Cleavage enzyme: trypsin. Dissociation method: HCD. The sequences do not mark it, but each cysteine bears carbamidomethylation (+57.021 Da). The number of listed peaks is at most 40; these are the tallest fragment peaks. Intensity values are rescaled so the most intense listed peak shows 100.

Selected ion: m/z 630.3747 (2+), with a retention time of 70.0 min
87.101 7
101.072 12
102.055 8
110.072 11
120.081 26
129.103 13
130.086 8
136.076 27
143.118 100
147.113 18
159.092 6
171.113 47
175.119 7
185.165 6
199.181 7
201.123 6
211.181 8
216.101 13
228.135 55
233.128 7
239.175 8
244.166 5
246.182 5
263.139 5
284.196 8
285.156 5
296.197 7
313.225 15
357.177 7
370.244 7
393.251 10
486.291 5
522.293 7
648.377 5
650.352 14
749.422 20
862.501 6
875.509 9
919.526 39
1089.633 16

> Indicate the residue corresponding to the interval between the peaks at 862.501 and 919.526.
The gap amounts to 57.025; the matching residue is glycine (G) at residue mass 57.021.

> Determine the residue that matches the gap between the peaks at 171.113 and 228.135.
Between the peaks lies a gap of 57.022, matching glycine (G), for which the residue mass is 57.021.

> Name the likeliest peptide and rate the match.
GIGLGLVQEFVK - 99%

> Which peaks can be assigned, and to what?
{"143.118": "a2", "228.135": "b3", "171.113": "b2", "919.526": "y8", "120.081": "immonium F", "749.422": "y6", "147.113": "y1", "1089.633": "y10", "650.352": "y5", "129.103": "y1-18", "101.072": "immonium Q", "393.251": "y3", "102.055": "immonium E", "284.196": "internal-IGL", "130.086": "y1-17", "357.177": "internal-VQE", "522.293": "y4", "862.501": "y7", "246.182": "y2"}

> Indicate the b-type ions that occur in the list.
b2 and b3.

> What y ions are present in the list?
y1, y2, y3, y4, y5, y6, y7, y8 and y10.

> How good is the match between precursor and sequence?
The error is +5.0 ppm relative to the theoretical m/z of 630.3715.

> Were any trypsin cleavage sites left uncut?
None.